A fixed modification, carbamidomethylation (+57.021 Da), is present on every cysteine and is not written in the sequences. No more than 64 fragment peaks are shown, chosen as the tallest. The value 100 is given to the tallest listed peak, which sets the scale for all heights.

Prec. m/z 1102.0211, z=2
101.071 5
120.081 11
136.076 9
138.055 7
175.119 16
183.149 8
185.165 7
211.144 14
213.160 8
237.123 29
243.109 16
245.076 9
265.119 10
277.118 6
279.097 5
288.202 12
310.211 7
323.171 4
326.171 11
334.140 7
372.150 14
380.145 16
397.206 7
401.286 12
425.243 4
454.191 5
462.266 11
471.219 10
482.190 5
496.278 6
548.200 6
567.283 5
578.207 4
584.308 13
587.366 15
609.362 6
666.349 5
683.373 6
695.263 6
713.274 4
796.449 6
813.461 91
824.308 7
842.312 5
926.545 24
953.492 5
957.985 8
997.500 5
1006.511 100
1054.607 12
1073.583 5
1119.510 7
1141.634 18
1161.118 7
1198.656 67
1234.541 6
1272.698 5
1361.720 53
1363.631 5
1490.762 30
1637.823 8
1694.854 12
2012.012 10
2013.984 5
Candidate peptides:
1) TYDEGFEYGSQLPEWLLR: high
Modifications: none
Elemental formula: C102H143N23O32
Monoisotopic mass: 2202.0269 Da
Precursor mass error: +0.3 ppm
Intensity explained: 61%
Backbone bonds with an ion: 15 of 17
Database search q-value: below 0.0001
Taxon: Mus musculus
Neutral mass: 2202.028 Da
Identified fragments:
m/z 101.071: imm. Q
m/z 120.081: imm. F
m/z 136.076: imm. Y
m/z 175.119: y(1)
m/z 183.149: int LP-CO
m/z 211.144: int LP
m/z 237.123: a(2)
m/z 245.076: int DE
m/z 265.119: b(2)
m/z 277.118: int FE
m/z 279.097: int YD
m/z 288.202: y(2)
m/z 334.140: int EGF
m/z 380.145: b(3)
m/z 401.286: y(3)
m/z 548.200: b(5)-H2O
m/z 587.366: y(4)
m/z 695.263: b(6)-H2O
m/z 713.274: b(6)
m/z 813.461: y(6)
m/z 824.308: b(7)-H2O
m/z 842.312: b(7)
m/z 926.545: y(7)
m/z 1054.607: y(8)
m/z 1141.634: y(9)
m/z 1198.656: y(10)
m/z 1361.720: y(11)
m/z 1490.762: y(12)
m/z 1637.823: y(13)
m/z 1694.854: y(14)
Apparently also in the isolation window: LVNQEVLADPLVPPQLTIKDFYMTDSISR (3+, m/z 1101.58): b(2) 213.160, y(4) 462.266, b(6) 683.373, y(9) 1119.510, y(10) 1234.541, y(17) 2012.012

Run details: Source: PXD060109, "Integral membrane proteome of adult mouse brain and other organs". The material is from Mus musculus. Experimental condition: genotype: wild type; material: lung; extract: integral membrane fraction (carbonate-extracted); time: adult. Protease: trypsin.